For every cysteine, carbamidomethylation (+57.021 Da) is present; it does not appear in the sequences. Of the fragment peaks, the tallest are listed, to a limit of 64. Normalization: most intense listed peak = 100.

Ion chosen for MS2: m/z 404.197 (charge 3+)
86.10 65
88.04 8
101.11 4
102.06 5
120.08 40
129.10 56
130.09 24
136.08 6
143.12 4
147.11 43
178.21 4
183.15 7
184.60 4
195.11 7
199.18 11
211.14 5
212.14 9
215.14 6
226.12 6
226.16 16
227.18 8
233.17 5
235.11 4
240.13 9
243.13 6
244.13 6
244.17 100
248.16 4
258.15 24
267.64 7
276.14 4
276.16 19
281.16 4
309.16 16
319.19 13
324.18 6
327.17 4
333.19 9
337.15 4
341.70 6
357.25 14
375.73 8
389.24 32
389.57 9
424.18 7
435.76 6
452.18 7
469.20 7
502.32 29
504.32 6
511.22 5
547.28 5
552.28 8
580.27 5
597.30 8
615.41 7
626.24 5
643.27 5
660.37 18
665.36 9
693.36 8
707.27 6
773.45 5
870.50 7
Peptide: M[Oxidation]KSNDDFIPK
P(correct): 99%
PTMs: oxidation on M1
Formula: C52H83N13O18S
Order taken from the database: M1-K2, S3-D6
Peaks accounted for:
y1	147.11
y2	244.17
y3	357.25
y4	504.32
b2	276.14
b6	707.27
y1-H2O	129.10
y1-NH3	130.09
y2-H2O	226.16
b2-CH4SO	212.14
b6-CH4SO	643.27
Imm-L/I	86.10
Imm-D	88.04
Imm-K	101.11
Imm-F	120.08

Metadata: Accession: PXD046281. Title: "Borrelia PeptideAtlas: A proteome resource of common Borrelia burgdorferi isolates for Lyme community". Derived from Borreliella burgdorferi. Sample details: run type: fraction series; strain: B31-5A4; extract: total proteome, high pH reversed-phase fractionation; fraction: fraction 11.